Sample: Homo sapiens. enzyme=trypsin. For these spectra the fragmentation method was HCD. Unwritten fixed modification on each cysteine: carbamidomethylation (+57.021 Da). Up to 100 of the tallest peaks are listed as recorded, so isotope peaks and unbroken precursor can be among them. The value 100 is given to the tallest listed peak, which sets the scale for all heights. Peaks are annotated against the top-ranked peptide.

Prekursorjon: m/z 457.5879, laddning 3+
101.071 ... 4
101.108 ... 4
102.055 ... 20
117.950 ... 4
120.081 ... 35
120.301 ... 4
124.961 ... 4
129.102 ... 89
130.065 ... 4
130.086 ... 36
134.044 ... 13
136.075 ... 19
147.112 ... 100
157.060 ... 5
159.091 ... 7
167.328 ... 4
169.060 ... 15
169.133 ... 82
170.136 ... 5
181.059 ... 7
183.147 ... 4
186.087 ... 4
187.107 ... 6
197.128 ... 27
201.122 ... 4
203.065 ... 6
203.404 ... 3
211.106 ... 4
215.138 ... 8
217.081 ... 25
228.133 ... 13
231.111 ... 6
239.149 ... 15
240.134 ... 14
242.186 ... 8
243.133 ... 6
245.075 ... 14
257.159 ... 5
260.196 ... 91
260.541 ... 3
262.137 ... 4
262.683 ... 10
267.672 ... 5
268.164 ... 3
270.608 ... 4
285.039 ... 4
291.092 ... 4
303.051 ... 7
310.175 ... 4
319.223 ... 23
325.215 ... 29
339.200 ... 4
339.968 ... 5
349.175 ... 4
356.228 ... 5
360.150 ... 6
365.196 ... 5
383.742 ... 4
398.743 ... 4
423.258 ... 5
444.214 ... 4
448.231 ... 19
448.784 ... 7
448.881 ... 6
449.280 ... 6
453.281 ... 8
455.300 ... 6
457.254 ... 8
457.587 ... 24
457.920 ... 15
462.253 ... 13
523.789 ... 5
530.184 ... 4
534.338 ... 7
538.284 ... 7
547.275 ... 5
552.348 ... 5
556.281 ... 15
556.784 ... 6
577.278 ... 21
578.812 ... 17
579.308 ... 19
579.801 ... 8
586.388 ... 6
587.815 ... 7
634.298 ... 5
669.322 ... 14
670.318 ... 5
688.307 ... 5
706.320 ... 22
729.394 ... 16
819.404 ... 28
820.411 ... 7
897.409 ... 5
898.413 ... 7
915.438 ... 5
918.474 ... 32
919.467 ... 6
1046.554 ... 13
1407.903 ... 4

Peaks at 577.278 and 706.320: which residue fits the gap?
gap=129.042; residue=glutamate (E); residue mass=129.043

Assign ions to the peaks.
{"147.112": "y1", "260.196": "y2", "462.253": "y4", "577.278": "y5", "706.320": "y6", "819.404": "y7", "918.474": "y8", "1046.554": "y9", "523.789": "y9^2", "587.815": "y10^2", "197.128": "b2", "453.281": "b4", "552.348": "b5", "556.281": "b10^2", "129.102": "y1-H2O", "130.086": "y1-NH3", "242.186": "y2-H2O", "688.307": "y6-H2O", "578.812": "y10-H2O^2", "579.308": "y10-NH3^2", "534.338": "b5-H2O", "267.672": "b5-H2O^2", "268.164": "b5-NH3^2", "547.275": "b10-H2O^2", "169.133": "a2", "457.587": "p^3", "203.065": "int. DS", "215.138": "int. LE-CO", "217.081": "int. ED-CO", "228.133": "int. VQ", "243.133": "int. LE", "245.075": "int. ED", "257.159": "int. QK", "356.228": "int. VQK", "101.071": "immonium Q", "101.108": "immonium K", "102.055": "immonium E", "170.136": "a2 M+1", "457.920": "p^3 M+1", "556.784": "b10^2 M+1", "820.411": "y7 M+1"}

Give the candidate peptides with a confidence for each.
PVQKVLEDSDLK
Est. probability: 99%
Not ruled out: none in contention

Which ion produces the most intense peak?
The ion y1 accounts for m/z 147.112: the last residue (K), charge 1+.

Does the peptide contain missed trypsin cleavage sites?
1 found, after K4.